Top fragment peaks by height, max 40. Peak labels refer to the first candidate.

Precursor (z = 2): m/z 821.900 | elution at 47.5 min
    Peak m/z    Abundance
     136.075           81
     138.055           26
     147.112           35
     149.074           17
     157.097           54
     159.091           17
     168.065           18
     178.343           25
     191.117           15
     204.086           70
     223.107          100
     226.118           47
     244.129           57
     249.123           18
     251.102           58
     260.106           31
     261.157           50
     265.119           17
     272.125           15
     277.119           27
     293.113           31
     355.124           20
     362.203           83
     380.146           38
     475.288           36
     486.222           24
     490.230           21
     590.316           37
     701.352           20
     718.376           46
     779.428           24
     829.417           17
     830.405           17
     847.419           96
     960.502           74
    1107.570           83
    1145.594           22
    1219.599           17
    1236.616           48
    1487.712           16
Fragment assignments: 147.11 [y1 +K]; 261.16 [y2 +N]; 362.20 [y3 +T]; 475.29 [y4 +I]; 590.32 [y5 +D]; 718.38 [y6 +Q]; 847.42 [y7 +E]; 960.50 [y8 +L]; 1107.57 [y9 +F]; 1236.62 [y10 +E]; 157.10 [b2 +GV]; 244.13 [b3 +S]; 701.35 [y6-NH3]; 829.42 [y7-H2O]; 1219.60 [y10-NH3]; 226.12 [b3-H2O]; 223.11 [int SY-CO]; 249.12 [int EF-CO]; 251.10 [int SY]; 265.12 [int YE-CO]; 277.12 [int EF]; 293.11 [int YE]; 380.15 [int SYE]; 486.22 [int LEQD]; 136.08 [immonium Y]
What it could be:
1. GVSYEFLEQDITNK (99%)
Elemental formula: C73H111N17O26
Matched intensity: 77%
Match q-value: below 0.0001
Observed mass: 1641.785 Da
Residues whose order the peaks leave open: G1-V2

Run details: The material is from Arabidopsis thaliana. Conditions of this sample: material: whole seedlings; time: 11 days old. Protease used: trypsin. The spectra come from Orbitrap Fusion Lumos, and fragmentation was by HCD.